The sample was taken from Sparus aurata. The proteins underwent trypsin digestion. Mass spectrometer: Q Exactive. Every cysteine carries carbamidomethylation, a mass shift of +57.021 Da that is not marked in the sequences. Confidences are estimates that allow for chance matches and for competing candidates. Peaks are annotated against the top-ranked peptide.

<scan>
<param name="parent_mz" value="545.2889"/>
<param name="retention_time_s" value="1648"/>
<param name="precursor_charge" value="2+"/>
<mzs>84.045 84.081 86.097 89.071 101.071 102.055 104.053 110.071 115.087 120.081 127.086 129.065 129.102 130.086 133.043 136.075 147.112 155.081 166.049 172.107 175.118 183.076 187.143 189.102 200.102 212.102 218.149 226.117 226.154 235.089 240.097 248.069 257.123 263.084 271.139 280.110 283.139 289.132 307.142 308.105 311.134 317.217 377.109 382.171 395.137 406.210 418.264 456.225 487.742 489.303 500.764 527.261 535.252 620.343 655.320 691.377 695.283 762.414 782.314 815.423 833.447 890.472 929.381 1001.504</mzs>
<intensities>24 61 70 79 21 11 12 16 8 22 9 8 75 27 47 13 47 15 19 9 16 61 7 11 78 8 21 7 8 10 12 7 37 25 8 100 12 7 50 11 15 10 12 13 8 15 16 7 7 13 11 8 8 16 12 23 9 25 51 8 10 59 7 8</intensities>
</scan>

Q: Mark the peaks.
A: {"147.11": "y1 +K", "218.15": "y2 +A", "317.22": "y3 +V", "418.26": "y4 +T", "489.30": "y5 +A", "620.34": "y6 +M", "691.38": "y7 +A", "762.41": "y8 +A", "833.45": "y9 +A", "890.47": "y10 +G", "200.10": "b2 +AQ", "257.12": "b3 +G", "129.10": "y1-18", "130.09": "y1-17", "1001.50": "y11-17", "500.76": "y11-18(2+)", "183.08": "b2-17", "240.10": "b3-17", "311.13": "b4-17", "382.17": "b5-17", "172.11": "a2", "271.14": "internal GAAA", "84.05": "Q-17 immonium", "84.08": "K-17 immonium", "101.07": "Q immonium", "104.05": "M immonium"}

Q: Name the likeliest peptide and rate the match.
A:
  AQGAAAMATVAK | almost certain, 99%

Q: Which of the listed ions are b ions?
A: b2 and b3.

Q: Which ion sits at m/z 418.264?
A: Ion: y4. m/z: 418.264. Corresponds to the last 4 residues (TVAK), charge 1+.